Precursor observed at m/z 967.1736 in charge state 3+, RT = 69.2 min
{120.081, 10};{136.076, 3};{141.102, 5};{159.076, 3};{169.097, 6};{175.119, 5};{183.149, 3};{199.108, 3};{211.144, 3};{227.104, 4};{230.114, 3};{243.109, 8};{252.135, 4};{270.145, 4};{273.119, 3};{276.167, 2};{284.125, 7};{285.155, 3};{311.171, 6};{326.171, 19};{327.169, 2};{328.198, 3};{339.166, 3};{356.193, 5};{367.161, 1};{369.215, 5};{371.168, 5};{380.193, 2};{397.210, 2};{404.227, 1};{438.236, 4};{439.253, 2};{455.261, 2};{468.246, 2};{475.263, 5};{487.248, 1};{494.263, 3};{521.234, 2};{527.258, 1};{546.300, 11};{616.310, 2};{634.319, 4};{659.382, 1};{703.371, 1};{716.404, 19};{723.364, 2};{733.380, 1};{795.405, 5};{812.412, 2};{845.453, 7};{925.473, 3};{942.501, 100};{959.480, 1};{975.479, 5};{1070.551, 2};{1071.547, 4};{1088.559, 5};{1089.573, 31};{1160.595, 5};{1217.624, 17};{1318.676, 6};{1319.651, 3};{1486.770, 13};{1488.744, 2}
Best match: ANGLVFTSGQLPLDPATGAFPEGIAAQTR (very high, 99%)
Molecular formula: C129H203N35O41 | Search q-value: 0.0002 | Protein: Endoribonuclease L-PSP (TPE_0422, S5ZY40) | Precursor neutral mass: 2898.499 Da | Order not fixed by the main ion series: A1-G3, F6-T7, S8-Q10, P12-D14, P15-A16
Peak annotations: imm(F) at 120.081, int. PA-CO at 141.102, int. TG at 159.076, int. PA at 169.097, y1 at 175.119, int. LP-CO at 183.149, int. PE-CO at 199.108, int. LP at 211.144, int. PE at 227.104, int. QT at 230.114, b3 at 243.109, int. PAT-H2O at 252.135, int. PAT at 270.145, int. SGQ at 273.119, y2 at 276.167, int. DPA at 284.125, int. NGL at 285.155, int. PLD at 326.171, int. PATG at 327.169, a4 at 328.198, b4-NH3 at 339.166, b4 at 356.193, int. LDPA at 397.210, y3 at 404.227, b5-NH3 at 438.236, int. LPLD at 439.253, b5 at 455.261, int. PEGIA at 468.246, y4 at 475.263, int. PLDPA at 494.263, y5 at 546.300, y6 at 659.382, b7 at 703.371, y7 at 716.404, y8 at 845.453, y9-NH3 at 925.473, y9 at 942.501, b10 at 975.479, b11-H2O at 1070.551, b11-NH3 at 1071.547, b11 at 1088.559, y10 at 1089.573, y11 at 1160.595, y12 at 1217.624, y13 at 1318.676, y15 at 1486.770

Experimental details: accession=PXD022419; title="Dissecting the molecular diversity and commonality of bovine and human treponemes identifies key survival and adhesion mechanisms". Sample details: organism: Treponema pedis; material: cell pellet. Digestion of the proteins employed trypsin. Instrument of acquisition: Q Exactive.